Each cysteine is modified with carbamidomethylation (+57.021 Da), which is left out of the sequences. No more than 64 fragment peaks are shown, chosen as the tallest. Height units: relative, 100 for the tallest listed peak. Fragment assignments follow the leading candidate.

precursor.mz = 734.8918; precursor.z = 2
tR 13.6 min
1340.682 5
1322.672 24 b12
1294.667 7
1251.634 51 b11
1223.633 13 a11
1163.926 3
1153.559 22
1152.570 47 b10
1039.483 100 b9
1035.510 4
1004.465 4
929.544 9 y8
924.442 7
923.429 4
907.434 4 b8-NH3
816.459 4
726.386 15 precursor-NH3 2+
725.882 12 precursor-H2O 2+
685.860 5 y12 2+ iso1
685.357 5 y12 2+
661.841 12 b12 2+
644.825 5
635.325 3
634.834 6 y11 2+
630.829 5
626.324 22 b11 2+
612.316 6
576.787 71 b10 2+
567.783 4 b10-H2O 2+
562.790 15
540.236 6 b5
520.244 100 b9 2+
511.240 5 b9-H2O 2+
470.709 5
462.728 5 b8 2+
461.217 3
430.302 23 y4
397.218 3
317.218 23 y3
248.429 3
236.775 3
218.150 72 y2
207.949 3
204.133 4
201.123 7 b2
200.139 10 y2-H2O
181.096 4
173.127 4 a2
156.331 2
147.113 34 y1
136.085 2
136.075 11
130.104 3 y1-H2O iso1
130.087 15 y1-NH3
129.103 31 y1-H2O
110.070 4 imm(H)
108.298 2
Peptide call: VTSHDREVDIVAK
Estimated confidence: confident, 99%
Modified residues: none
Formula: C62H105N19O22
Precursor error: +0.6 ppm
Share of listed intensity explained: 84%
Backbone bonds with an ion: 8 of 12
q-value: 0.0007
Protein's organism: Homo sapiens
Stretches of unproven order: S3-D5, R6-V8

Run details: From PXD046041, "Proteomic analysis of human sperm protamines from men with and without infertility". The biological material was derived from Homo sapiens. Enzymatic digestion was performed using trypsin. Instrument = Orbitrap Fusion Lumos.